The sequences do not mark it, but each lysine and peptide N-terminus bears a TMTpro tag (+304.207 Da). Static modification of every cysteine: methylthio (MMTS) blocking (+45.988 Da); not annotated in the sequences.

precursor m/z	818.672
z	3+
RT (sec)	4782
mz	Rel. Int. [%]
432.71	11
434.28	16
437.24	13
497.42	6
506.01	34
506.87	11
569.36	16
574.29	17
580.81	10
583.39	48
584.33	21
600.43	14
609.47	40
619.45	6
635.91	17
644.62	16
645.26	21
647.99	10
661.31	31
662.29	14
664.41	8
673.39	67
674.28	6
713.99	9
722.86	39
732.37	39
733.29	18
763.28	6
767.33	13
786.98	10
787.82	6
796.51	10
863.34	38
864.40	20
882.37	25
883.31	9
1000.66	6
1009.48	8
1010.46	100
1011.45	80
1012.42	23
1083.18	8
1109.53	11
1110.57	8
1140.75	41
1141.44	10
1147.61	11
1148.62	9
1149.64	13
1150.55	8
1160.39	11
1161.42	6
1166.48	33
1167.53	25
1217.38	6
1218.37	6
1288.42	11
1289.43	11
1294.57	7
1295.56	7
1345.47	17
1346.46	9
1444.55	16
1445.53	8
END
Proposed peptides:
1) ECPSDECGAGVFMASHFDR: 99%
Elemental formula: C95[13C]7H153N25[15N]2O33S5
Calculated mass: 2452.9903 Da
Explained intensity: 72%
Bonds covered: 16 of 18
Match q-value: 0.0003
Protein: Ubiquitin-ribosomal protein eS31 fusion protein (RPS27A, P62979)
Residues whose order the peaks leave open: P3-S4, E6-C7
Fragment assignments:
y3	437.24
y4	574.29
y5	661.31
y6	732.37
y7	863.34
y8	1010.46
y8^2	506.01
y9	1109.53
y10	1166.48
y11^2	619.45
y12	1294.57
y12^2	647.99
y14^2	786.98
b1	434.28
b2	583.39
b4	767.33
b5	882.37
b7	1160.39
b8	1217.38
b8^2	609.47
b9	1288.42
b9^2	644.62
b10	1345.47
b10^2	673.39
b11	1444.55
b12^2	796.51
b16^2	1009.48
b17^2	1083.18
b18^2	1140.75
b9-H2O^2	635.91
b10-H2O^2	664.41
b11-H2O^2 or y13-NH3^2	713.99
b2 M+1	584.33
y6 M+1	733.29
b5 M+1	883.31
y9 M+1	1110.57
b7 M+1	1161.42
y10 M+1	1167.53
b8 M+1	1218.37
b9 M+1	1289.43
y12 M+1	1295.56
b10 M+1	1346.46
b11 M+1	1445.53

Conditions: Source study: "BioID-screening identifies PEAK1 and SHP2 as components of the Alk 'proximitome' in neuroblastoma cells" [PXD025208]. The analysed material came from Homo sapiens. Sample conditions: strain: neuroblastoma cell line expressing inducible ALK-BirA*; material: cells; extract: streptavidin pull-down of biotinylated proteins. Digestion of the proteins employed trypsin. The spectra come from Orbitrap Fusion Lumos, and fragmentation was by CID. Expect fragment mass errors of up to 0.5 m/z.